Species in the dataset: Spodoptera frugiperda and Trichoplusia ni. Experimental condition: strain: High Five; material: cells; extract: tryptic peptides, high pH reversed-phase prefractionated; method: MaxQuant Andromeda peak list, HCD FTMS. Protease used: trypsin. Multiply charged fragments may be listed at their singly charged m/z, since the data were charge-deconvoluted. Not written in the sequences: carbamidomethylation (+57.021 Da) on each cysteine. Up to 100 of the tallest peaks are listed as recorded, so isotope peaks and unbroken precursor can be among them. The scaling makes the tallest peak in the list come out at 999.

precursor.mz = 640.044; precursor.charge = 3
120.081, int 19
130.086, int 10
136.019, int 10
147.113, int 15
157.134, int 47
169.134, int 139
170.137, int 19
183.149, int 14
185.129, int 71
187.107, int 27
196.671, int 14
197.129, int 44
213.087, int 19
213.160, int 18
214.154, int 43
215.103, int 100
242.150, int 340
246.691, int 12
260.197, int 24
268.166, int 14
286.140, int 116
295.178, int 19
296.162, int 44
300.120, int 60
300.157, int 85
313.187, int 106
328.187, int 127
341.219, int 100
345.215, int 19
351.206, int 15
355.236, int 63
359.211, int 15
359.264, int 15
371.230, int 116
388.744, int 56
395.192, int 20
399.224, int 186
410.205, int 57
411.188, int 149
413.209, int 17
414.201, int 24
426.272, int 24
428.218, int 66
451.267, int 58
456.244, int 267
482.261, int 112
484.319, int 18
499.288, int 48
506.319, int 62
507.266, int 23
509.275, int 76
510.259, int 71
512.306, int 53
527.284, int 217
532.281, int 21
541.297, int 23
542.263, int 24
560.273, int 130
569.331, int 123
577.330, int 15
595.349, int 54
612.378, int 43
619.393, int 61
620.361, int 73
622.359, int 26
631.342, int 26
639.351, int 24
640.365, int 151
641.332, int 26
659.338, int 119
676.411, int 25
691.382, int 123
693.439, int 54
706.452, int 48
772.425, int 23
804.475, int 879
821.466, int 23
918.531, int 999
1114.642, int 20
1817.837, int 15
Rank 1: LAIAHIGQPVPDSLFVLK, almost certain, 99%
Molecular formula: C91H148N22O23
Monoisotopic mass: 1917.1088 Da
Share of listed intensity explained: 41%
Bonds covered: 12 of 17
Source protein: Uridine kinase (LOC113498033, A0A7E5VZD6)
Neutral mass: 1917.110 Da
Explained peaks:
F immonium: 120.081
y1-17: 130.086
y1: 147.113
a2: 157.134
b2: 185.129
y2: 260.197
int PDS: 300.120
y6-17^2: 345.215
y3: 359.264
b9^2: 451.267
b5: 506.319
int PDSLF: 560.273
b6: 619.393
int PDSLFV: 659.338
b7: 676.411
y6: 706.452
b8: 804.475
y7: 821.466
y8: 918.531
y10: 1114.642